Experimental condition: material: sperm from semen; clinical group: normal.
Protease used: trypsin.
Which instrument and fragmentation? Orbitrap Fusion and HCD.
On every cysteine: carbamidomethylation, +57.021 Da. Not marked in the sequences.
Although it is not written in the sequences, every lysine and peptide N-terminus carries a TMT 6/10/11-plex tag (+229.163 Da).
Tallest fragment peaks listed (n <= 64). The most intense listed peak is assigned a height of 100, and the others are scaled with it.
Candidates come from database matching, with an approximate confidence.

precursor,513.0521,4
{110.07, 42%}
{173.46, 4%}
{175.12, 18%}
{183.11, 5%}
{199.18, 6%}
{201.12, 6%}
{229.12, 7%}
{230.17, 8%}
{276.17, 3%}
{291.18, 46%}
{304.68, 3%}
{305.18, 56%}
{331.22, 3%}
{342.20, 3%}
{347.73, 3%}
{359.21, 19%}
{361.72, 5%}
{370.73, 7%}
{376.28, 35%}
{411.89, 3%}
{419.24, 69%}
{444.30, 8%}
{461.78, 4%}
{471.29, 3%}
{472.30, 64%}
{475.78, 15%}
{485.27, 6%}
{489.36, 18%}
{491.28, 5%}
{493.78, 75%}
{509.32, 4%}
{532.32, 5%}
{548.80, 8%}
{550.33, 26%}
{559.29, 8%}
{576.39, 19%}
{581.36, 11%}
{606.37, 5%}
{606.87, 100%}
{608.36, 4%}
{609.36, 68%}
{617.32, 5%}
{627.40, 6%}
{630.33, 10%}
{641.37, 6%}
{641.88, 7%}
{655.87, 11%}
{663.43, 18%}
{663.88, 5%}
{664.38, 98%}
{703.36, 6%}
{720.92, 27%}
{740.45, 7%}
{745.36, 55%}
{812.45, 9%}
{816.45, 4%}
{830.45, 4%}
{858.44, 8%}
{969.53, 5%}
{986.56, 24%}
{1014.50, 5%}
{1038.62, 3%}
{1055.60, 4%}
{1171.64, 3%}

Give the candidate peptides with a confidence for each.
ELHIN(+0.98)LIPNKQDR
Confidence in the match: 0.99

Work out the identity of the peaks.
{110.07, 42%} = Imm-H
{173.46, 4%} = ?
{175.12, 18%} = y_1
{183.11, 5%} = ?
{199.18, 6%} = ?
{201.12, 6%} = int. IN(+0.98)-CO
{229.12, 7%} = int. IN(+0.98)
{230.17, 8%} = cleaved tag
{276.17, 3%} = ?
{291.18, 46%} = ?
{304.68, 3%} = ?
{305.18, 56%} = b_3++
{331.22, 3%} = a_1
{342.20, 3%} = int. IN(+0.98)L
{347.73, 3%} = ?
{359.21, 19%} = b_1
{361.72, 5%} = b_4++
{370.73, 7%} = ?
{376.28, 35%} = ?
{411.89, 3%} = ?
{419.24, 69%} = b_5++
{444.30, 8%} = a_2
{461.78, 4%} = ?
{471.29, 3%} = ?
{472.30, 64%} = b_2
{475.78, 15%} = b_6++
{485.27, 6%} = y_6-NH3++
{489.36, 18%} = ?
{491.28, 5%} = ?
{493.78, 75%} = y_6++
{509.32, 4%} = ?
{532.32, 5%} = b_7++
{548.80, 8%} = ?
{550.33, 26%} = y_7++
{559.29, 8%} = ?
{576.39, 19%} = ?
{581.36, 11%} = a_3
{606.37, 5%} = ?
{606.87, 100%} = y_8++
{608.36, 4%} = ?
{609.36, 68%} = b_3
{617.32, 5%} = ?
{627.40, 6%} = ?
{630.33, 10%} = ?
{641.37, 6%} = ?
{641.88, 7%} = ?
{655.87, 11%} = y_9-NH3++
{663.43, 18%} = ?
{663.88, 5%} = ?
{664.38, 98%} = y_9++
{703.36, 6%} = ?
{720.92, 27%} = y_10++
{740.45, 7%} = ?
{745.36, 55%} = ?
{812.45, 9%} = int. PNKQD
{816.45, 4%} = ?
{830.45, 4%} = ?
{858.44, 8%} = ?
{969.53, 5%} = y_6-NH3
{986.56, 24%} = y_6
{1014.50, 5%} = ?
{1038.62, 3%} = ?
{1055.60, 4%} = ?
{1171.64, 3%} = ?

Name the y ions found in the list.
y1, y6, y7, y8, y9 and y10.